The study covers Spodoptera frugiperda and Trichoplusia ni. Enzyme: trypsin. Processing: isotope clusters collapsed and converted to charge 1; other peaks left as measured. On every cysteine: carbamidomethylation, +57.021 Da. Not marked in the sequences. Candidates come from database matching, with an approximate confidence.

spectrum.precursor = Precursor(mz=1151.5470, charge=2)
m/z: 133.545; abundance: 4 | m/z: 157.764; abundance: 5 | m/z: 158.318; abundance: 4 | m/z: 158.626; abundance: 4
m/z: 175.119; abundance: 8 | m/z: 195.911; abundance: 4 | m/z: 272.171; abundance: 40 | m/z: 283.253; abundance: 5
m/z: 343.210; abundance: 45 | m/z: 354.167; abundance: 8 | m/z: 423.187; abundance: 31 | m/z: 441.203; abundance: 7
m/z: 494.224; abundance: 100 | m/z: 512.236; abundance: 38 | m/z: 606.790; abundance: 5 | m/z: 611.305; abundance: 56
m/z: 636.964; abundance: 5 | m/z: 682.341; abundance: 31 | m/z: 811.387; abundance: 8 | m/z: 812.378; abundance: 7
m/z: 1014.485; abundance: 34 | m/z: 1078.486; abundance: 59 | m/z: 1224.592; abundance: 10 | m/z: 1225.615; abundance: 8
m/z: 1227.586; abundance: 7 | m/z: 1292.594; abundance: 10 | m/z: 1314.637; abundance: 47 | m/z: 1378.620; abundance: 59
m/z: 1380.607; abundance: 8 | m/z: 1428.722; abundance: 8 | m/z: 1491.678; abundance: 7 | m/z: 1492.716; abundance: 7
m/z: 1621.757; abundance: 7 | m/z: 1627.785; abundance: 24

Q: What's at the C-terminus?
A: R = arginine.

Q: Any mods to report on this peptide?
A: Yes, it is modified: cyclisation to pyroglutamate on the N-terminus and oxidation on M17.

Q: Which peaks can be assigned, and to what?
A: y1 (175.119) | y2 (272.171) | y3 (343.210) | y10 (1078.486) | y13 (1378.620) | b3 (354.167) | b4 (441.203) | b5 (512.236) | b6 (611.305) | b7 (682.341) | b8 (811.387) | y10-CH4SO (1014.485) | y13-CH4SO (1314.637) | y16-CH4SO (1627.785) | b4-H2O (423.187) | b5-H2O (494.224)

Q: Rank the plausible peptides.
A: [Gln->pyro-Glu]-QLESAVAEISNVSEGEM[Oxidation]SVAPR (confidence 0.99)

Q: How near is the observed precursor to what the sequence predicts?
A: From the calculated m/z, 1151.5470, an error of 0.0 ppm follows.

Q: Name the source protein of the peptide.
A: Vigilin-like (LOC113506981, A0A7E5WZK8, Trichoplusia ni), residues 783 to 804; the same sequence is also encoded elsewhere (other genes: 1).

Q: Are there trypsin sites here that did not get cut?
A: Missed sites: 0.